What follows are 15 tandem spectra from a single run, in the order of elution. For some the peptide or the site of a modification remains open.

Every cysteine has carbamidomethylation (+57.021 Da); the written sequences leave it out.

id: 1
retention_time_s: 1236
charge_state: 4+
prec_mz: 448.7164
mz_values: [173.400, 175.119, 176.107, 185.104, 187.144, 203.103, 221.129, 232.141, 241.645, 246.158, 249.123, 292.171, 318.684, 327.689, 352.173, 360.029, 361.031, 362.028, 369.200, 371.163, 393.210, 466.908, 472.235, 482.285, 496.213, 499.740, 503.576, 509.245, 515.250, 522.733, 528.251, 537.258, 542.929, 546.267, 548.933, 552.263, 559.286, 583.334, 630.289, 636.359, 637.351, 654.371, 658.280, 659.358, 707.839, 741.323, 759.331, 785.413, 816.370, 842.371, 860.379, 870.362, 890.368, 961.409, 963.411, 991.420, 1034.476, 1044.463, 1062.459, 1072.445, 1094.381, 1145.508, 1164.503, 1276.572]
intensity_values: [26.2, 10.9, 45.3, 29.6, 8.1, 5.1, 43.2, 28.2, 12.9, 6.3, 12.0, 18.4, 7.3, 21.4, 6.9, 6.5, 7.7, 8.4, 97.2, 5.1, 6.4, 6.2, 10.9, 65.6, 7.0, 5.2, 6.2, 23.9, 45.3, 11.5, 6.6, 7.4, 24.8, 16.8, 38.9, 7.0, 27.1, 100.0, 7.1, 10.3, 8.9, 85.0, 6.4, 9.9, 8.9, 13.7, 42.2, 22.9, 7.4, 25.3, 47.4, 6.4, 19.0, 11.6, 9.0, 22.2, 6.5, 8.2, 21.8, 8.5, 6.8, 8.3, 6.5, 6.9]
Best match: FTEERGEGTMATIHGR (confident)
Modified residues: none
Calculated mass: 1790.8370 Da
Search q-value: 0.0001
Stretches of unproven order: E4-T9
Peak labels: y1 = 175.119, y3(2+) = 185.104, a2 = 221.129, y2 = 232.141, y4(2+) = 241.645, b2 = 249.123, y5(2+) = 292.171, y6-H2O(2+) = 318.684, y6(2+) = 327.689, y3-NH3 = 352.173, y3 = 369.200, y7(2+) = 393.210, y4 = 482.285, y14(3+) = 515.250, y10-NH3(2+) = 528.251, y15(3+) = 548.933, y5 = 583.334, y6-H2O = 636.359, y6-NH3 = 637.351, y6 = 654.371, y13(2+) = 707.839, y7 = 785.413

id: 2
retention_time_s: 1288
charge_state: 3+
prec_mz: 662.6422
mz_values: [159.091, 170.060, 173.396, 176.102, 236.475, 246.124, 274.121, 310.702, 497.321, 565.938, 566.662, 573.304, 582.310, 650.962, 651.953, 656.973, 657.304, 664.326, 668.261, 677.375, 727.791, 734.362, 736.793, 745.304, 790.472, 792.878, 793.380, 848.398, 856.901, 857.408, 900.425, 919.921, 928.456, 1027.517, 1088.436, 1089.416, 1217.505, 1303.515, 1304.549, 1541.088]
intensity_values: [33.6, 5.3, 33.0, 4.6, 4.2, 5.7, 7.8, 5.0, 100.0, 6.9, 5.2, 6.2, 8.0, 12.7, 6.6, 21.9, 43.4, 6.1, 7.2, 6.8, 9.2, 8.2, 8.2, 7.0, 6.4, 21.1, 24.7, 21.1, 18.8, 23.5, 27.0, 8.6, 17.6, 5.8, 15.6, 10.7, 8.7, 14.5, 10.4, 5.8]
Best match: WSQGEAYHVSNDDPRPK (fairly confident)
Modified residues: none
Calculated mass: 1984.9028 Da
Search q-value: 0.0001
Stretches of unproven order: G4-A6, Y7-H8, S10-D13, P14-K17
Peak labels: immonium W = 159.091, a2 = 246.124, b2 = 274.121, y4 = 497.321, precursor-NH3(3+) = 656.973, precursor-NH3(3+)+i = 657.304, y11(2+) = 664.326, b13-NH3(2+) = 736.793, b13(2+) = 745.304, y14(2+) = 792.878, y14(2+)+i = 793.380, y15-NH3(2+) = 848.398, y15(2+) = 856.901, y15(2+)+i = 857.408, y16(2+) = 900.425, y8 = 928.456, y9 = 1027.517

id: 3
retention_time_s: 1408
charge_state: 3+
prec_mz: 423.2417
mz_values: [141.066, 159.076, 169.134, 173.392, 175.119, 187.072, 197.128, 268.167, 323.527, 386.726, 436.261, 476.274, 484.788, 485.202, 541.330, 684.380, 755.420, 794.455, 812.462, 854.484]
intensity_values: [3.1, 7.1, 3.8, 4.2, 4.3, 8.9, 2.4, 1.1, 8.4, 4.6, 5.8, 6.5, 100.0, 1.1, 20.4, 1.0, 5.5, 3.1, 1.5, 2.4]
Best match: GEIPVALRQER (confident)
Modified residues: none
Calculated mass: 1266.7044 Da
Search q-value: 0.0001
Stretches of unproven order: G1-E2, A6-E10
Peak labels: a2 = 159.076, internal PV-CO = 169.134, y1 = 175.119, b2 = 187.072, internal PV = 197.128, internal PVA = 268.167, y8(3+) = 323.527, y6(2+) = 386.726, y7(2+) = 436.261, y8-NH3(2+) = 476.274, y8(2+) = 484.788, y9(2+) = 541.330, y5-NH3 = 684.380, y6-NH3 = 755.420, y7-NH3 = 854.484

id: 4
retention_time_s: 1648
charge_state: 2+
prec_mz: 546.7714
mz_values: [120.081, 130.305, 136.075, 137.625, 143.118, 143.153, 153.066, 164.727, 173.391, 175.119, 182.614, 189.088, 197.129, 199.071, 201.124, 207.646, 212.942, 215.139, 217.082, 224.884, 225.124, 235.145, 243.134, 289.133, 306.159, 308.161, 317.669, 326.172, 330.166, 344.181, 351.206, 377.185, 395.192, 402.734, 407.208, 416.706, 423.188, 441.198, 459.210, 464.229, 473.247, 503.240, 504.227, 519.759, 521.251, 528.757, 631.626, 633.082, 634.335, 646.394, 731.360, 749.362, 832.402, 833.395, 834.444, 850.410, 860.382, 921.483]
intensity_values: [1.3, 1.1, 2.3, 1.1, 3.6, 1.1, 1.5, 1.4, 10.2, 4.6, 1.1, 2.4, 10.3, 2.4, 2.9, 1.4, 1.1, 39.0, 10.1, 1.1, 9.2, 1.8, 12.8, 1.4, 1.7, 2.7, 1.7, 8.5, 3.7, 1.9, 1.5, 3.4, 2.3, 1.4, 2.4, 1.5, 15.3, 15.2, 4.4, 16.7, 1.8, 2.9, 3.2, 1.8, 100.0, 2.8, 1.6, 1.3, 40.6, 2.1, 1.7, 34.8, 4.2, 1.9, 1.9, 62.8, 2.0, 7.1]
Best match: ELTDLGGTMR (confident)
Modified residues: none
Calculated mass: 1091.5281 Da
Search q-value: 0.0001
Stretches of unproven order: E1-L2
Peak labels: y1 = 175.119, internal TD-CO = 189.088, internal TD-H2O = 199.071, a2 = 215.139, internal TD = 217.082, b2-H2O = 225.124, b2 = 243.134, y2-NH3 = 289.133, y2 = 306.159, y6(2+) = 317.669, b3-H2O = 326.172, internal LTD = 330.166, b3 = 344.181, y3 = 407.208, y8-H2O(2+) = 416.706, b4-H2O = 441.198, b4 = 459.210, y4 = 464.229, y9-H2O(2+) = 473.247, y5-H2O = 503.240, y5-NH3 = 504.227, y5 = 521.251, y6 = 634.335, y7 = 749.362, y8-H2O = 832.402, y8 = 850.410

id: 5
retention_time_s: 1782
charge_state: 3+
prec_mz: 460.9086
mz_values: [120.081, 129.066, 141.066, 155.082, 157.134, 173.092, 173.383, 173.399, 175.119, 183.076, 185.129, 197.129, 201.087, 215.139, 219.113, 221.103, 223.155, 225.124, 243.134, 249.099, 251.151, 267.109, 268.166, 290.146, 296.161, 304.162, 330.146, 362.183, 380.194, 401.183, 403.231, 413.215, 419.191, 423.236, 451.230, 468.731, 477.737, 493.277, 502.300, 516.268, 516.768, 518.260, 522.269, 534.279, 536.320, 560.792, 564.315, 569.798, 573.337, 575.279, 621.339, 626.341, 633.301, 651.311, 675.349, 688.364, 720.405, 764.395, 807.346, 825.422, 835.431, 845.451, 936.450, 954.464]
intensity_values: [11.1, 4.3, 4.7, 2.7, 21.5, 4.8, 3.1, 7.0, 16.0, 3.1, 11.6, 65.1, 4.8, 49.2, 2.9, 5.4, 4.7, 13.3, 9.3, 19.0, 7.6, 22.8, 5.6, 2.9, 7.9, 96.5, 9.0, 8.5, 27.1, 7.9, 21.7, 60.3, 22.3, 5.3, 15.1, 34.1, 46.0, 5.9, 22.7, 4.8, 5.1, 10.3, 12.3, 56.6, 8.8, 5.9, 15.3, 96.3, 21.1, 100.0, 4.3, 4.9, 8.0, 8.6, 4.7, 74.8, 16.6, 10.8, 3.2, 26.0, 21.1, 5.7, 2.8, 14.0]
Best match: ELALEHLGVDER (confident)
Modified residues: none
Calculated mass: 1379.7045 Da
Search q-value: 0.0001
Stretches of unproven order: none
Peak labels: internal LA-CO = 157.134, y1 = 175.119, internal LA = 185.129, a2 = 215.139, internal HL-CO = 223.155, b2-H2O = 225.124, b2 = 243.134, internal EH-H2O = 249.099, internal HL = 251.151, internal EH = 267.109, b3-H2O = 296.161, y2 = 304.162, internal LEH-H2O = 362.183, internal LEH = 380.194, y3-H2O = 401.183, y7(2+) = 413.215, y3 = 419.191, internal ALEH = 451.230, y8-H2O(2+) = 468.731, y8(2+) = 477.737, internal LEHL = 493.277, y4 = 518.260, y9(2+) = 534.279, y10-H2O(2+) = 560.792, y10(2+) = 569.798, y5 = 575.279, y11(2+) = 626.341, b6-H2O = 675.349, y6 = 688.364, y7 = 825.422, b8-H2O = 845.451, y8-H2O = 936.450, y8 = 954.464
Probably mixed in: EAFAVLDR, charge 2, m/z 460.75; its peaks: b2 = 201.087, y2 = 290.146, y3 = 403.231, y4 = 502.300, y5 = 573.337, y6 = 720.405

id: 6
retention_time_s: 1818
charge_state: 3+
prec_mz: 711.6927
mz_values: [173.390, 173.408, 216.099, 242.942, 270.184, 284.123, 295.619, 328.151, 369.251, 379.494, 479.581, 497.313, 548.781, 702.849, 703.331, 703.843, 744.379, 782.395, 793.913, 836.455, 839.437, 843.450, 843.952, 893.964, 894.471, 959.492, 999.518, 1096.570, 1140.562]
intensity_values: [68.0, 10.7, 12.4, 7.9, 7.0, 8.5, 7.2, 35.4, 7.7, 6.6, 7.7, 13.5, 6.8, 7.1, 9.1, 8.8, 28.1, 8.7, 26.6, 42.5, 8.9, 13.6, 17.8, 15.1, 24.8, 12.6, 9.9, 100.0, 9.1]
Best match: TNMTVVGETDRGELVELNR (fairly confident)
Modified residues: none
Calculated mass: 2132.0532 Da
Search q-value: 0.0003
Stretches of unproven order: T1-N2, G7-R19
Peak labels: b2 = 216.099, y13(2+) = 744.379, y14(2+) = 793.913, y15(2+) = 843.450, y15(2+)+i = 843.952, y16(2+) = 893.964, y16(2+)+i = 894.471, y17(2+) = 959.492

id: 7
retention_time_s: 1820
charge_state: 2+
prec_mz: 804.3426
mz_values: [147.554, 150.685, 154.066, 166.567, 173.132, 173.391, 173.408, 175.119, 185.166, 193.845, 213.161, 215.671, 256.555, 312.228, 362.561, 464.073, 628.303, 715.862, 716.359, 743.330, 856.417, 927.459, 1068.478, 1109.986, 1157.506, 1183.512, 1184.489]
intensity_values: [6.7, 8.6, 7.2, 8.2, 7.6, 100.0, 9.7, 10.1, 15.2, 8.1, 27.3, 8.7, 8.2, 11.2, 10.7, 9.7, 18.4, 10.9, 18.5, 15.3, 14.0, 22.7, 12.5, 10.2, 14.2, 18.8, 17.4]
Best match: TSDFDDALDAMHNR (fairly confident)
Modified residues: none
Calculated mass: 1606.6682 Da
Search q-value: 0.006
Stretches of unproven order: T1-F4, A10-N13
Peak labels: y1 = 175.119, y5 = 628.303, y6 = 743.330, y7 = 856.417, y8 = 927.459, y10 = 1157.506

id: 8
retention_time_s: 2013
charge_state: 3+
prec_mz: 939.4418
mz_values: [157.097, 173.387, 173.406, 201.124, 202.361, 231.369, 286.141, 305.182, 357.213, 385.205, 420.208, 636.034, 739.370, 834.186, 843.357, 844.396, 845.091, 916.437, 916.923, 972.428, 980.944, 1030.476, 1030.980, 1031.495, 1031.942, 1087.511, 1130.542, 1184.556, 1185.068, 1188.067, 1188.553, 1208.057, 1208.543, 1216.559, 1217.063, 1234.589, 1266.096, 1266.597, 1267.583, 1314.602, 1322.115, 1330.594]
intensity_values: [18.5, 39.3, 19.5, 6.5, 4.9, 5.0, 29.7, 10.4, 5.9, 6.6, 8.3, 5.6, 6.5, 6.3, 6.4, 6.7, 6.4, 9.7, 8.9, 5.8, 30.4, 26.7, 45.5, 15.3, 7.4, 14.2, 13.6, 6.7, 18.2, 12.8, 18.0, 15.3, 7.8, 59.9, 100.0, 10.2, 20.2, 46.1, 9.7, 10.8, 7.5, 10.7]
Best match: GVEVGDSLVEEQM(+15.99)IDQCQHLLDTGK (fairly confident)
Modified residues: oxidation on M13
Calculated mass: 2815.3004 Da
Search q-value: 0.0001
Stretches of unproven order: G1-V2, S7-L8, E11-I14, D15-L21, T23-K25
Peak labels: b2 = 157.097, internal SL = 201.124, b3 = 286.141, y3 = 305.182, a4 = 357.213, b4 = 385.205, y4 = 420.208, b8-H2O = 739.370, y22(3+) = 844.396, y15(2+) = 916.437, y16-NH3(2+) = 972.428, y16(2+) = 980.944, y17(2+) = 1030.476, y17(2+)+i = 1030.980, y19(2+) = 1130.542, y21-CH4SO(2+) = 1184.556, y20(2+) = 1188.067, y21-NH3(2+) = 1208.057, y21(2+) = 1216.559, y21(2+)+i = 1217.063, y22(2+) = 1266.096, y22(2+)+i = 1266.597, y11 = 1314.602, y23-NH3(2+) = 1322.115, y23(2+) = 1330.594

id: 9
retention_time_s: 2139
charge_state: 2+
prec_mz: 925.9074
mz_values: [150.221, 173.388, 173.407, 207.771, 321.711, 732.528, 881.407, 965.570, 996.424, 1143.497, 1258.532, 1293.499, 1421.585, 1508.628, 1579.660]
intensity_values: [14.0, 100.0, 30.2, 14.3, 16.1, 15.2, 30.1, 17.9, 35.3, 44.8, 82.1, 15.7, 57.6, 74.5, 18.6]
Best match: IGTASYDFDDYDEALR (fairly confident)
Modified residues: none
Calculated mass: 1849.8006 Da
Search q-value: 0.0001
Stretches of unproven order: I1-T3, D10-R16
Peak labels: y7 = 881.407, y8 = 996.424, y9 = 1143.497, y10 = 1258.532, y11 = 1421.585, y12 = 1508.628, y13 = 1579.660

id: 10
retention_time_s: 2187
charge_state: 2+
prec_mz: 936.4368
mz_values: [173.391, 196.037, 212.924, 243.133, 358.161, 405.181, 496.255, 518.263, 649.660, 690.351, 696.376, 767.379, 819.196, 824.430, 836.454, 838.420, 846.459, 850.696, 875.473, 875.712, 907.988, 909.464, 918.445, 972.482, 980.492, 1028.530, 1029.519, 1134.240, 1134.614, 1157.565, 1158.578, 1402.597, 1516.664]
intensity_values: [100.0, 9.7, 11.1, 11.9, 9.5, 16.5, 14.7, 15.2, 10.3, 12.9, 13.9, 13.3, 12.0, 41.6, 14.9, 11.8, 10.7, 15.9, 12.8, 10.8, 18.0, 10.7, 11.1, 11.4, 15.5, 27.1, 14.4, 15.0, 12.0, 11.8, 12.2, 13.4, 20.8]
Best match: ELIDEDEGFGASISAYR (fairly confident)
Modified residues: none
Calculated mass: 1870.8585 Da
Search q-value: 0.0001
Stretches of unproven order: E1-L2, D4-D6, G8-F9, G10-A11, S12-I13, S14-R17
Peak labels: b2 = 243.133, internal IDE = 358.161, y4 = 496.255, y6 = 696.376, y8 = 824.430, y10 = 1028.530, y11 = 1157.565, y11+i = 1158.578, y14 = 1516.664

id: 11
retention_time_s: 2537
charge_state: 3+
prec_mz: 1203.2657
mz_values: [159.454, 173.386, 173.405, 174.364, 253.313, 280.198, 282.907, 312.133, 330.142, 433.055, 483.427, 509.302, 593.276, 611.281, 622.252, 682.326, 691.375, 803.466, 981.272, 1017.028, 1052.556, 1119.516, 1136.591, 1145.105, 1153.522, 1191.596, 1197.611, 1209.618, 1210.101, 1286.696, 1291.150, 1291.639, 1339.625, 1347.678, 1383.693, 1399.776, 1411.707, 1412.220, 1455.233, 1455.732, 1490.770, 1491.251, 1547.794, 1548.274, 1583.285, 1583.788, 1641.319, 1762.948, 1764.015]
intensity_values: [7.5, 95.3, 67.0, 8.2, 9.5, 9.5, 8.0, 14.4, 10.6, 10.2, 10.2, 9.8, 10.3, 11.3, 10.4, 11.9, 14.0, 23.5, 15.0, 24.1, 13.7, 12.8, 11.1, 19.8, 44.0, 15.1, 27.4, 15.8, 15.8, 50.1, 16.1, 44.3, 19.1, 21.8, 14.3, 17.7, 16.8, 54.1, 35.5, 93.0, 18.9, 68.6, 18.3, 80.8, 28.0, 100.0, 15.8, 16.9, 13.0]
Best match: ANGSIANASGALYEWAGGYAFHLPTVADAGKIEASK (fairly confident)
Modified residues: none
Calculated mass: 3606.7743 Da
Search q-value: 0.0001
Stretches of unproven order: A1-S4, G10-A11, W15-H22, T25-D28, A29-K36
Peak labels: b4-H2O = 312.133, b4 = 330.142, b7-NH3 = 611.281, b8-NH3 = 682.326, y14-H2O(2+) = 691.375, y8 = 803.466, y22-NH3(2+) = 1136.591, y22(2+) = 1145.105, precursor-NH3(3+) = 1197.611, y23(2+) = 1209.618, b24(2+) = 1210.101, y13 = 1286.696, y24(2+) = 1291.150, y25(2+) = 1347.678, y14 = 1399.776, y27(2+) = 1411.707, y27(2+)+i = 1412.220, y28(2+) = 1455.233, y28(2+)+i = 1455.732, y29(2+) = 1490.770, y30(2+) = 1547.794, y31(2+) = 1583.285, y31(2+)+i = 1583.788

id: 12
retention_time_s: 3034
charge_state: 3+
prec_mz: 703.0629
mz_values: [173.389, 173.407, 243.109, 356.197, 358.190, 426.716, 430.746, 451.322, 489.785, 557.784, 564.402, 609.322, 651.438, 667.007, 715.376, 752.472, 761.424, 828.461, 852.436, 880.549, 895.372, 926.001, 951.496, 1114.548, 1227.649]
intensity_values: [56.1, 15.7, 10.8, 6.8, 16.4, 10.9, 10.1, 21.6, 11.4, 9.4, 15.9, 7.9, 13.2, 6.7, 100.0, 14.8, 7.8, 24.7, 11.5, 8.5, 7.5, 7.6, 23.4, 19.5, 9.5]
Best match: STPELVLAINQLLPQLSDR (tentative)
Peak labels: y6(2+) = 358.190, b6-H2O = 609.322, y6 = 715.376, y7 = 828.461

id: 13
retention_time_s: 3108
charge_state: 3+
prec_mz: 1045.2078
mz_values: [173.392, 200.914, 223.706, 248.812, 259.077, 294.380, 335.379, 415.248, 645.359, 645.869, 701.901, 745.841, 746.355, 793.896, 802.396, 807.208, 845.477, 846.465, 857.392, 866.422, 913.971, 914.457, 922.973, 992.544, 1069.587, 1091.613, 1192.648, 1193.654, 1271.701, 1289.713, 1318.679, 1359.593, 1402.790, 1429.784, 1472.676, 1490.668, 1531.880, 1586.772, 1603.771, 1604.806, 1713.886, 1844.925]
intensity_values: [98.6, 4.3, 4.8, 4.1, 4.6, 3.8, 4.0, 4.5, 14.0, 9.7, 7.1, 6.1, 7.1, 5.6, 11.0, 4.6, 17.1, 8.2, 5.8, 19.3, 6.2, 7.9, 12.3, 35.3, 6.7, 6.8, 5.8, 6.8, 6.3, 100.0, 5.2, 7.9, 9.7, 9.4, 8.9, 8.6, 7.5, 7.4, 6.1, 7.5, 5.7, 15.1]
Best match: EM(+15.99)GDSYLSVEHLLIQLPTVFGVTAEQIK (fairly confident)
Modified residues: oxidation on M2
Calculated mass: 3132.6053 Da
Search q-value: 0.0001
Stretches of unproven order: E1-L13, G21-K28
Peak labels: b2-H2O = 259.077, y12(2+) = 645.359, y13(2+) = 701.901, b13(2+) = 745.841, b14(2+) = 802.396, y8 = 845.477, b15(2+) = 866.422, b16-H2O(2+) = 913.971, b16-NH3(2+) = 914.457, b16(2+) = 922.973, y9 = 992.544, y10 = 1091.613, y11 = 1192.648, y11+i = 1193.654, y12-H2O = 1271.701, y12 = 1289.713, b12-H2O = 1359.593, y13 = 1402.790, b13-H2O = 1472.676, b13 = 1490.668, b14 = 1603.771, b16 = 1844.925

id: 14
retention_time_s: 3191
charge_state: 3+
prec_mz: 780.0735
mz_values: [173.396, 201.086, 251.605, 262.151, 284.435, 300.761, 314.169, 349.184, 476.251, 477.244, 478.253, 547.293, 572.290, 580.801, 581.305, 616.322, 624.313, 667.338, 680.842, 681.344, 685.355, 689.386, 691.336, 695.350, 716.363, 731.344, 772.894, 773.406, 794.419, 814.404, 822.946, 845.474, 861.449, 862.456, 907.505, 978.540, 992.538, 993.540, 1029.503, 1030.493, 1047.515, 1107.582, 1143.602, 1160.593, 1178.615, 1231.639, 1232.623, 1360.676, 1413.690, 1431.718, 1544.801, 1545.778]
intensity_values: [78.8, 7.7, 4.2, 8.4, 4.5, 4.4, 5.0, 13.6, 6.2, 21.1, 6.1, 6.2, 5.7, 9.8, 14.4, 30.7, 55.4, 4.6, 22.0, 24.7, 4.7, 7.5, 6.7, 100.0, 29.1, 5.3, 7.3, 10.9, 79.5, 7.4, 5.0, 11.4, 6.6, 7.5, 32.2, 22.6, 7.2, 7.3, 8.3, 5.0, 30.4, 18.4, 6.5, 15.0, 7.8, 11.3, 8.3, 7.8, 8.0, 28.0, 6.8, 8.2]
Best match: LGFSAAGSGLGELAEALVAFQSSR (confident)
Modified residues: none
Calculated mass: 2337.1965 Da
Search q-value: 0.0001
Stretches of unproven order: L1-A5, G7-S8, G9-L10, G11-E12, S23-R24
Peak labels: internal AE = 201.086, y2 = 262.151, internal ELA = 314.169, y3 = 349.184, b5 = 476.251, y4 = 477.244, b6 = 547.293, y11-NH3(2+) = 581.305, y5 = 624.313, b8 = 691.336, y6 = 695.350, y7 = 794.419, b10 = 861.449, y8 = 907.505, y9 = 978.540, b12-H2O = 1029.503, b12 = 1047.515, y10 = 1107.582, b13 = 1160.593, y11 = 1178.615, b14 = 1231.639, b15 = 1360.676, b16 = 1431.718, b17 = 1544.801

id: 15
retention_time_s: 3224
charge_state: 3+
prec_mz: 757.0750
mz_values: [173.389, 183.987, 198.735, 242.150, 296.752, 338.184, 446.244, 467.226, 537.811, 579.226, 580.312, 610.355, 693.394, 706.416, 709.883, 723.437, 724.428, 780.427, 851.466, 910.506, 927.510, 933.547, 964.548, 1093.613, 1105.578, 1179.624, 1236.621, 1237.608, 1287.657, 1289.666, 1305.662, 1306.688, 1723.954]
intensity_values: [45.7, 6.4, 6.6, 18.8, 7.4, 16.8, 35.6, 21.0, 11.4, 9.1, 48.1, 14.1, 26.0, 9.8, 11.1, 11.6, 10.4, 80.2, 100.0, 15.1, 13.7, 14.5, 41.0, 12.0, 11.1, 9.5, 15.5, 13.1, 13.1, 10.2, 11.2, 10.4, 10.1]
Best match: LTVSNLLGEYSQLASLLEYR (fairly confident)
Modified residues: none
Calculated mass: 2268.2002 Da
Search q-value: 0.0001
Stretches of unproven order: L1-E9, S11-Q12, Y19-R20
Peak labels: internal QL = 242.150, y2 = 338.184, y3 = 467.226, y9-H2O(2+) = 537.811, y4 = 580.312, b6-H2O = 610.355, y5 = 693.394, b7-H2O = 723.437, b7-NH3 = 724.428, y6 = 780.427, y7 = 851.466, b9-NH3 = 910.506, b9 = 927.510, y8 = 964.548, y10 = 1179.624, b12-H2O = 1287.657, b12 = 1305.662

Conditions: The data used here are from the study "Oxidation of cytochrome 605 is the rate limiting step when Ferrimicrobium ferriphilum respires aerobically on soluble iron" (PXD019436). Taxon: Ferrimicrobium acidiphilum DSM 19497. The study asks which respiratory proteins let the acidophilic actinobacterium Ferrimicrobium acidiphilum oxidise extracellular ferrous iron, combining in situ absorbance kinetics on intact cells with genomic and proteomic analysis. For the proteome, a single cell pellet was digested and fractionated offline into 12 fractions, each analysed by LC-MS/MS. The digesting enzyme was trypsin. The measurements used Orbitrap Fusion as the mass spectrometer and HCD for fragmentation.